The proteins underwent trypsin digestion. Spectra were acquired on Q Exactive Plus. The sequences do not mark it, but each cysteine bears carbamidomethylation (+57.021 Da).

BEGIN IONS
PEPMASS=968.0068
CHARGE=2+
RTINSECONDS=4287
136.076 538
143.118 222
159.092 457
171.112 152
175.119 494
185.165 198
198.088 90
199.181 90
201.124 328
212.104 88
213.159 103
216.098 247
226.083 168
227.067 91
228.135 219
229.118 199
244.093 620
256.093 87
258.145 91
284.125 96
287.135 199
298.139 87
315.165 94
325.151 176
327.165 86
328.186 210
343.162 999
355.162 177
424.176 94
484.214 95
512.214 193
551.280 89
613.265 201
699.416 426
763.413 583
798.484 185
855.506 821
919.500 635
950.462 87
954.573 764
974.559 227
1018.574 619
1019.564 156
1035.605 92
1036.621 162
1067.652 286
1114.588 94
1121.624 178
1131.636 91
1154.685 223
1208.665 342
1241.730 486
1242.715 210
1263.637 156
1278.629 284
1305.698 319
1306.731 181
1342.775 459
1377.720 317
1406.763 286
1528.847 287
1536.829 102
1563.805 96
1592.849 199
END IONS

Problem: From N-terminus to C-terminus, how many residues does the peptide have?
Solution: Peptide length = 18 residues.

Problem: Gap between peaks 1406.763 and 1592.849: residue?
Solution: Measured gap 186.086 versus residue mass 186.079: a match to tryptophan (W).

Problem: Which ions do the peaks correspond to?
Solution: y1 +R = 175.119 | y7 = 763.413 | y9 +GV = 919.500 | y10 +V = 1018.574 | y14 = 1406.763 | y15 +W = 1592.849 | b2 +QD = 244.093 | b3 +V = 343.162 | y7-CH4SO = 699.416 | y8-CH4SO = 798.484 | y9-CH4SO = 855.506 | y10-CH4SO = 954.573 | y11-CH4SO = 1067.652 | y12-CH4SO = 1154.685 | y14-CH4SO = 1342.775 | y15-CH4SO = 1528.847 | b2-H2O = 226.083 | b2-NH3 = 227.067 | b3-H2O = 325.151 | b4-NH3 = 512.214 | b5-NH3 = 613.265 | a2 = 216.098 | a3 = 315.165 | W immonium = 159.092

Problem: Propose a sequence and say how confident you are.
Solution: QDVWTSSIVGVGGTILM(+15.99)R
Chance of being right: 0.99

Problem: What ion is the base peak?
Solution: m/z: 343.162 | Ion: b3 | Description: the first 3 residues (QDV), charge 1+